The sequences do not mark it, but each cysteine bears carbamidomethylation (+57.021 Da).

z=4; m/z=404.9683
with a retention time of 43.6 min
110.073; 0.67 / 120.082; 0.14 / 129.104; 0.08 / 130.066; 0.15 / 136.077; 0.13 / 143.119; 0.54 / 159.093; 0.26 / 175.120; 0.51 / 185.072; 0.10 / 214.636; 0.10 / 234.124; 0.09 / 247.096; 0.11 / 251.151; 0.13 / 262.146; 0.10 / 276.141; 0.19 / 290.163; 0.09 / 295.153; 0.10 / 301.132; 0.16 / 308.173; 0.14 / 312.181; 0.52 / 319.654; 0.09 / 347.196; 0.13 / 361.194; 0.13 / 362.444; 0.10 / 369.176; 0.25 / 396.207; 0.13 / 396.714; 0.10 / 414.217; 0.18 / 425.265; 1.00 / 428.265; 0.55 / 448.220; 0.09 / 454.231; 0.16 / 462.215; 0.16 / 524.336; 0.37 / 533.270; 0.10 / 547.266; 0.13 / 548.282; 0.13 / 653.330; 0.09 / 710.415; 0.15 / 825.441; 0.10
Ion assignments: 175.120 (y1); 312.181 (y2); 425.265 (y3); 524.336 (y4); 710.415 (y5); 825.441 (y6); 362.444 (y11⁴⁺); 308.173 (b3); 361.194 (b6²⁺); 396.714 (b7²⁺); 454.231 (b8²⁺); 547.266 (b9²⁺); 295.153 (y2-NH3); 347.196 (y5-NH3²⁺); 290.163 (b3-H2O); 143.119 (a2); 251.151 (IH internal); 301.132 (HY internal); 414.217 (IHY internal); 110.073 (imm H); 136.077 (imm Y); 159.093 (imm W)
Call: GIHYLHAN[+0.9840]WVLHR
How sure: secure
Error: +4.3 ppm
Share of listed intensity explained: 69%
Bond coverage: 9 of 12
Neutral mass: 1615.844 Da
Residues the ladder does not order: G1-I2, Y4-H6

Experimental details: Sample species: Homo sapiens. The technique used to fragment the peptides was HCD.